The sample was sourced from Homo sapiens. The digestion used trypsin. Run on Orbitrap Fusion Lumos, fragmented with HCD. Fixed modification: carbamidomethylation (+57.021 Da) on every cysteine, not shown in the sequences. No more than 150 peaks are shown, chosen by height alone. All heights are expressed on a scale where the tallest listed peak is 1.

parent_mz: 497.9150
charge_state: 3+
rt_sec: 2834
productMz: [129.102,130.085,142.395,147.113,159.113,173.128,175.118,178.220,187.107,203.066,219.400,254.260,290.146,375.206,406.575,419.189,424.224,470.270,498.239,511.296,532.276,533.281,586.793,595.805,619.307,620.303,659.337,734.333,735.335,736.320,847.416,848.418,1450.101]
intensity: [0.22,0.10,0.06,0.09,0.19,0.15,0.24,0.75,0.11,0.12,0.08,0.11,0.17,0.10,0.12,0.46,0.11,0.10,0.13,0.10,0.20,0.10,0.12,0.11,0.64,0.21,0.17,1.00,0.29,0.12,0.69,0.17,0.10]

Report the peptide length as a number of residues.
Residue count: 12.

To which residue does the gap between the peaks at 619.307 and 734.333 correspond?
The peaks are 115.026 apart, matching aspartate (D) with residue mass 115.027.

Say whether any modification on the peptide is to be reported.
Yes; a diglycine remnant of ubiquitin on K5.

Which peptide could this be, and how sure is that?
VSDTK(gg)IDSIEDR
Match probability: 0.99

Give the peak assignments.
175.118 y1, 290.146 y2, 419.189 y3, 532.276 y4, 619.307 y5, 734.333 y6, 847.416 y7, 595.805 y9^2+, 187.107 b2, 159.113 a2, 203.066 int(SD), 533.281 y4 M+1, 735.335 y6 M+1, 848.418 y7 M+1

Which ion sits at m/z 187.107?
The peak at m/z 187.107 is the ion b2, which here means the first 2 residues (VS), charge 1+.

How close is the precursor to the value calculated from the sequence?
That is an error of +1.3 ppm, since the calculated m/z is 497.9144.

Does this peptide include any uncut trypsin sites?
There are none.

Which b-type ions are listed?
b2.